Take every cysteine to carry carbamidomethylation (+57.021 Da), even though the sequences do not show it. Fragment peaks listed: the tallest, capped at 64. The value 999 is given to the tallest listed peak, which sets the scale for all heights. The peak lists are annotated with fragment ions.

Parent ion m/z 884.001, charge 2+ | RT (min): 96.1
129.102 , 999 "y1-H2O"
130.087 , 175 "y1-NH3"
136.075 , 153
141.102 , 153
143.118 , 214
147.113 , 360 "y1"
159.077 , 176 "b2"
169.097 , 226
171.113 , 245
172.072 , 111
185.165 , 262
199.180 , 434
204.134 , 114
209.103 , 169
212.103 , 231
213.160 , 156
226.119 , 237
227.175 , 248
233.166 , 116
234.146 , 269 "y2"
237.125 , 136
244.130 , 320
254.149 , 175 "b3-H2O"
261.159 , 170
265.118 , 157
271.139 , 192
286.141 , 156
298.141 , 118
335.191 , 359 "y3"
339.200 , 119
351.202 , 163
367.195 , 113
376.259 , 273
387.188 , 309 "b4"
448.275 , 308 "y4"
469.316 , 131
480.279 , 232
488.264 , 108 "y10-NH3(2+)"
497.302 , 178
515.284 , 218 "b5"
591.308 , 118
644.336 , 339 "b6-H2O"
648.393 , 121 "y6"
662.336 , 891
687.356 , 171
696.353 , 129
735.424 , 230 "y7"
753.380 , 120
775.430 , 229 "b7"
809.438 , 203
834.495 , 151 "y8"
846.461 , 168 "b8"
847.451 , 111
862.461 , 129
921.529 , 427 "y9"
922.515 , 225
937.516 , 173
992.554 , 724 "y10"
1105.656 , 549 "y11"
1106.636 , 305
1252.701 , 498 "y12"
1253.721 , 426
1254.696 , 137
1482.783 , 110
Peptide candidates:
  ASLDKFLASVSTVLTSK (prob. 99%)
Chemical formula: C79H135N19O26
Matched intensity: 44%
Bonds covered: 13 of 16
Source protein: Hemoglobin subunit alpha (HBA1, P69905)
Location: 124-140
Measured neutral mass: 1765.987 Da
Order taken from the database: A1-S2, L3-D4, T12-V13

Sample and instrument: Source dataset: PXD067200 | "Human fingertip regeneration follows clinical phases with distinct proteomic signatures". Organism of origin: Homo sapiens. Peptides were generated by digestion with trypsin. Instrument = Q Exactive HF.